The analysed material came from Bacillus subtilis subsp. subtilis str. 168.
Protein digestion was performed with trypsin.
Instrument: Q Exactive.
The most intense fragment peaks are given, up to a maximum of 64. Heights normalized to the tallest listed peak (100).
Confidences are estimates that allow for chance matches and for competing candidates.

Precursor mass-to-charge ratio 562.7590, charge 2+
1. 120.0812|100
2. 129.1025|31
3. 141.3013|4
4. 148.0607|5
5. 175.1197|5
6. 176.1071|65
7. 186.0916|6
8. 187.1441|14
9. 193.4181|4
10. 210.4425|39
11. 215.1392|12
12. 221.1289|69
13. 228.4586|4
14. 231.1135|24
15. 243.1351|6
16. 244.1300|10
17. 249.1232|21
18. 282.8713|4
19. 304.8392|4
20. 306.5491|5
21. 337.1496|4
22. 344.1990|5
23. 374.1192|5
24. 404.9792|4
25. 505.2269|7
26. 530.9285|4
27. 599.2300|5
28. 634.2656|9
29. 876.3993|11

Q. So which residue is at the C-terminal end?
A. Glutamate, symbol E.

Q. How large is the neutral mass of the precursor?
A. In daltons, 1123.503, from (m/z − 1.00728) × 2.

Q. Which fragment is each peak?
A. 148.0607 y1, 505.2269 y4, 634.2656 y5, 876.3993 y7, 249.1232 b2, 231.1135 b2-18, 344.1990 b3-18, 221.1289 a2, 187.1441 TL-28 internal, 215.1392 TL internal, 243.1351 LE internal, 244.1300 DK internal, 374.1192 EED internal, 120.0812 Imm-F

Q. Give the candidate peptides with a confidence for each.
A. {"FTLEEDKNE": "99%"}

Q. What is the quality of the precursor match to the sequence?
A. The theoretical m/z is 562.7589, which gives an error of +0.1 ppm.